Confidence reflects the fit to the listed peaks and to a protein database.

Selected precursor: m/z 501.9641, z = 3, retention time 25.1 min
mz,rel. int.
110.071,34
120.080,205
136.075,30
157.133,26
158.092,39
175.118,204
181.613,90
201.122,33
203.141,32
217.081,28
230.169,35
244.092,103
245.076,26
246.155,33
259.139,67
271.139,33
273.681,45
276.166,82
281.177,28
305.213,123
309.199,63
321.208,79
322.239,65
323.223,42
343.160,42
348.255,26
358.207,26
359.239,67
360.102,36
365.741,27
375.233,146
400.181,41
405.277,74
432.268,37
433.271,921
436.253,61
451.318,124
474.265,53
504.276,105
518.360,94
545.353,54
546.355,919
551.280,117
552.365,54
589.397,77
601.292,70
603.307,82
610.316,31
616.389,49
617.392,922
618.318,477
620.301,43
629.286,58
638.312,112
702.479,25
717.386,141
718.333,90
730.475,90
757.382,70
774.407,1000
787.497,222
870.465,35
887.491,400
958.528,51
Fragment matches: 774.407: y7 | 617.392: b3 | 433.271: b1 | 546.355: b2 | 618.318: y5 | 887.491: y8 | 787.497: b5 | 175.118: y1 | 375.233: y3 | 717.386: y6 | 305.213: intact tag | 504.276: y4 | 244.092: int NE | 518.360: a2 | 730.475: b4 | 276.166: y2 | 589.397: a3 | 405.277: a1 | 757.382: y7-NH3 | 601.292: y5-NH3 | 259.139: y2-NH3 | 958.528: y9 | 343.160: int VNE | 400.181: int GVNE | 158.092: y1-NH3 | 870.465: y8-NH3 | 201.122: int VT | 271.139: int GVN | 358.207: y3-NH3 | 702.479: a4
Putative peptide: [TMTpro]-QLAIGVNEVTR (confidence 99%)
Modifications: a TMTpro tag on the N-terminus
Precursor mass error: -2.4 ppm
Bond coverage: 10 of 10
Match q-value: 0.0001
Organism: Homo sapiens
Order taken from the database: none

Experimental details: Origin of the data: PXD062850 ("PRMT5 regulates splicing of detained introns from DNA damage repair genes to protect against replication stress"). The sample derives from Homo sapiens. Sample conditions: material: Merkel cell carcinoma cells. The proteins had been digested by trypsin. MS/MS on Orbitrap Eclipse, fragmentation by HCD.